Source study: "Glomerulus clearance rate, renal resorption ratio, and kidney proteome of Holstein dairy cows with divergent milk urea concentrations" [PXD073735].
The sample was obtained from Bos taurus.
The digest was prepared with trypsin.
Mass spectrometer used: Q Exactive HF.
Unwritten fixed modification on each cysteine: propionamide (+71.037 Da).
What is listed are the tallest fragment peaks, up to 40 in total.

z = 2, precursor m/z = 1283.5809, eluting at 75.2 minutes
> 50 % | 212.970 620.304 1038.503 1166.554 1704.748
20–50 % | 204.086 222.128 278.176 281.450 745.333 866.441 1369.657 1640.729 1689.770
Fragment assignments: y5 at 620.304, y7 at 866.441, y9 at 1038.503, y12 at 1369.657, y15 at 1704.748, b7-H2O at 745.333
Possible peptides:
* IMQSSSEVGYDAM[Oxidation]LGDFVNMVEK (0.60)
* other (0.40)
Neutral mass: 2565.147 Da